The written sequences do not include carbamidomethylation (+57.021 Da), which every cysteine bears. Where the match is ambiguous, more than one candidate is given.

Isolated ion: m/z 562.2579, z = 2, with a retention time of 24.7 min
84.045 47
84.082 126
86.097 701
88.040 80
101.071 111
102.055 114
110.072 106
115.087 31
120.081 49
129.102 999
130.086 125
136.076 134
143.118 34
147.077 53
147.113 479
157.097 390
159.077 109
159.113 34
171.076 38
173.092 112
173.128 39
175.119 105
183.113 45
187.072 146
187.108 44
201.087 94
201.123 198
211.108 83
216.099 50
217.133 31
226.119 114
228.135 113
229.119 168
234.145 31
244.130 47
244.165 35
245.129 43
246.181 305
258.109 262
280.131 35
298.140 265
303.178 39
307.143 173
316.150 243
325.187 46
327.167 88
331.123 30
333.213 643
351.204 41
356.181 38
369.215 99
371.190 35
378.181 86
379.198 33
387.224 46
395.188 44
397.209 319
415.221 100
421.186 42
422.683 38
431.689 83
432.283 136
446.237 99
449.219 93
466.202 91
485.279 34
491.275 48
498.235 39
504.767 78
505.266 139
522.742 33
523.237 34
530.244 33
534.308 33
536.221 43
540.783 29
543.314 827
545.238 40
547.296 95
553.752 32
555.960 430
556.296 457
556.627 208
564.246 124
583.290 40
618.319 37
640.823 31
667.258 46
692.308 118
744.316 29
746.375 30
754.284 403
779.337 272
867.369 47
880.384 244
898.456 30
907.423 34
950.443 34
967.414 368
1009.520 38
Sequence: (+43.01)-LSTSQDAACK (confident, 99%)
Molecular formula: C43H74N14O19S | Calculated mass: 1122.4975 Da | Error: +3.3 ppm | Share of listed intensity explained: 39% | Organism: Homo sapiens
Peak labels: 147.113 y1 | 307.143 y2 | 378.181 y3 | 449.219 y4 | 564.246 y5 | 692.308 y6 | 779.337 y7 | 880.384 y8 | 967.414 y9 | 157.097 b1 | 244.130 b2 | 130.086 y1-NH3 | 431.689 y8-H2O++ | 226.119 b2-H2O | 327.167 b3-H2O | 129.102 a1 | 258.109 int. DAA | 331.123 int. SQD | 84.045 Q-NH3 immonium | 84.082 K-NH3 immonium | 86.097 L/I immonium | 88.040 D immonium | 101.071 Q immonium

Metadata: This one is from Homo sapiens. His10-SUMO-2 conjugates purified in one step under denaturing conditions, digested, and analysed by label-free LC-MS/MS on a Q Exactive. The sample was digested using trypsin. The technique used to fragment the peptides was HCD.